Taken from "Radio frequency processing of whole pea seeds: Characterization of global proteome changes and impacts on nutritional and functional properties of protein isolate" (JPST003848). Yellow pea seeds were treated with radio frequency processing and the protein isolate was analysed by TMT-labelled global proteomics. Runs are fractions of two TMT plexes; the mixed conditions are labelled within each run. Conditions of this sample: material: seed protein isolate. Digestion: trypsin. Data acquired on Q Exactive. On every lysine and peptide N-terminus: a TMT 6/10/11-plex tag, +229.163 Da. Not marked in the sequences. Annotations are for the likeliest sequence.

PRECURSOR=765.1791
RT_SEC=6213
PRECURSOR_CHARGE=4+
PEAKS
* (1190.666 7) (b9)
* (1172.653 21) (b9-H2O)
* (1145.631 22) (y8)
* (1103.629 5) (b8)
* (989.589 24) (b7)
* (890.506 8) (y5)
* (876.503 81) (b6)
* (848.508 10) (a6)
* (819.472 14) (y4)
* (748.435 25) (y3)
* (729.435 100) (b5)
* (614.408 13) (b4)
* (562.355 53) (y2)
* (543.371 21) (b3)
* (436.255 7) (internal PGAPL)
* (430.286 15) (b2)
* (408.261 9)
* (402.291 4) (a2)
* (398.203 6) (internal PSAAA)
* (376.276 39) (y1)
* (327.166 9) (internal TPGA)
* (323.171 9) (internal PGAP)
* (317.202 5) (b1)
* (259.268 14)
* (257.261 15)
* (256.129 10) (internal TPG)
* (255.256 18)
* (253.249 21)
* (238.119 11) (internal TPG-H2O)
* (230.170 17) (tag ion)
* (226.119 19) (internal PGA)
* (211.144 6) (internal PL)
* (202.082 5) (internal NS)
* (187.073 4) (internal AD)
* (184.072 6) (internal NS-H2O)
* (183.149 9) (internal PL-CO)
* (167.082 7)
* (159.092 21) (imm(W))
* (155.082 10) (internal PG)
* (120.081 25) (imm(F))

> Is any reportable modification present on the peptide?
No, there is none to report.

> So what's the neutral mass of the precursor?
(m/z − 1.00728) × 4 = 3056.687 Da.

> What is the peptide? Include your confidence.
SIIADFINSVSTPGAPLPSAAAWWK
Conf.: 99%

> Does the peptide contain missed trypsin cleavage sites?
Count: 0.

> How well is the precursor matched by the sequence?
Theoretical m/z 765.1758; mass error +4.3 ppm.

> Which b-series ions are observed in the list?
b1, b2, b3, b4, b5, b6, b7, b8 and b9.